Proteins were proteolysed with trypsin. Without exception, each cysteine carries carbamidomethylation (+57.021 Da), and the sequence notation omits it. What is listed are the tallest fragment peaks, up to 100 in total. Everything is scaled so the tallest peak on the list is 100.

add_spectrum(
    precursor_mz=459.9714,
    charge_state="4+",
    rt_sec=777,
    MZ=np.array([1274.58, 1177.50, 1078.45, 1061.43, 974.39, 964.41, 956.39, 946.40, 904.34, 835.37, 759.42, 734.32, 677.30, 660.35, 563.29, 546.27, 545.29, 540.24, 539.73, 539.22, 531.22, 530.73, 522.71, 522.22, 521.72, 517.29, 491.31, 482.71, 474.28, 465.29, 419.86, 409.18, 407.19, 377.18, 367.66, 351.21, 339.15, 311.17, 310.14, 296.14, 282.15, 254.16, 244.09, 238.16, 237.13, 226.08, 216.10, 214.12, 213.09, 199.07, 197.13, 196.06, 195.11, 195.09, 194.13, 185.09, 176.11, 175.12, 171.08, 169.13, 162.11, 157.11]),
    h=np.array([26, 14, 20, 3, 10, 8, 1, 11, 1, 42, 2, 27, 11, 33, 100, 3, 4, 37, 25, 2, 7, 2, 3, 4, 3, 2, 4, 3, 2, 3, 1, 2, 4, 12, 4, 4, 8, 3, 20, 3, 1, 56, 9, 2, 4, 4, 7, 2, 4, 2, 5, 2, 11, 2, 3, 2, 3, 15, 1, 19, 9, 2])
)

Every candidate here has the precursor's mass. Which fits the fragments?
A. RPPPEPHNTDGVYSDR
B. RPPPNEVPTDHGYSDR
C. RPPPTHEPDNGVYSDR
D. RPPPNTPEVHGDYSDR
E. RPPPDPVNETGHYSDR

Candidate E: RPPPDPVNETGHYSDR. b and y ions matched: 6 for A, 8 for B, 6 for C, 7 for D and 20 for E.

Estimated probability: 99%
Fragment assignments: {"y1-H2O": 157.11, "internal PV-CO": 169.13, "y1": 175.12, "b3 2+": 176.11, "internal PD-CO": 185.09, "internal GH": 195.09, "internal PP": 195.11, "internal PV": 197.13, "internal PD": 213.09, "internal VN": 214.12, "internal NE-CO": 216.10, "internal NE-H2O": 226.08, "b2-NH3": 237.13, "internal NE": 244.09, "b2": 254.16, "b5 2+": 282.15, "internal TGH": 296.14, "internal PPD": 310.14, "internal PVN": 311.17, "y5 2+": 339.15, "b3": 351.21, "y6 2+": 367.66, "y3": 377.18, "internal PPPD": 407.19, "y7-H2O 2+": 409.18, "y8 2+": 482.71, "y9-H2O 2+": 530.73, "y9-NH3 2+": 531.22, "y9 2+": 539.73, "y4": 540.24, "b5-H2O": 545.29, "b5-NH3": 546.27, "b5": 563.29, "b6": 660.35, "y5": 677.30, "y6": 734.32, "b7": 759.42, "y7": 835.37, "y8-H2O": 946.40, "y8": 964.41, "y9-NH3": 1061.43, "y9": 1078.45, "y11": 1274.58}